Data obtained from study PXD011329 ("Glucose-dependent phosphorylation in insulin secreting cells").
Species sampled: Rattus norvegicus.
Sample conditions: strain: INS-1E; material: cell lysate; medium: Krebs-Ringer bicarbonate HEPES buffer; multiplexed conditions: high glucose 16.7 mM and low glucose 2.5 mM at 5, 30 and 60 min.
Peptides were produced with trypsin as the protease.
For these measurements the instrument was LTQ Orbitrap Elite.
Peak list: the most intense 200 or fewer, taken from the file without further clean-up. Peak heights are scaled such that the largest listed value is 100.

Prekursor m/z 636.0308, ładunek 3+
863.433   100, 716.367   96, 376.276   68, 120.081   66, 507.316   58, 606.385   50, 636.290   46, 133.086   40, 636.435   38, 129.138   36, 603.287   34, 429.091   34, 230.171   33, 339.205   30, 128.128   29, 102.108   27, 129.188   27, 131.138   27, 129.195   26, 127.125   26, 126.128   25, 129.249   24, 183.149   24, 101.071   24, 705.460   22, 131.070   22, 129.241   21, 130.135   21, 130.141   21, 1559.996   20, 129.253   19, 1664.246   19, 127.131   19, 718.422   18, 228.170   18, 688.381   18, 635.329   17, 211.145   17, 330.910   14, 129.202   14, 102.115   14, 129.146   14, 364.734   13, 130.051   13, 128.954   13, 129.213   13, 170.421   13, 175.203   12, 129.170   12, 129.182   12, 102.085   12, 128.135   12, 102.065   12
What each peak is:
y1 +K(tmt) 376.276
y2 +M 507.316
y3 +V 606.385
y4 +V 705.460
b3 +(tmt)-DEE 603.287
b4 +L 716.367
b5 +F 863.433
int(PL-CO) 183.149
int(PL) 211.145
int(PLQ) 339.205
Q immonium 101.071
F immonium 120.081
tag ion 230.171
reporter 126.128
reporter 127.125
reporter 127.131
reporter 128.128
reporter 128.135
reporter 129.138
reporter 129.146
reporter 130.135
reporter 130.141
reporter 131.138
Proposed peptide: (tmt)-DEELFPLQVVMK(tmt) (0.99)
Molecular formula: C82[13C]8H146N16[15N]2O24S
Theoretical neutral mass: 1905.0687 Da
Share of listed intensity explained: 59%
Bonds covered: 7 of 11
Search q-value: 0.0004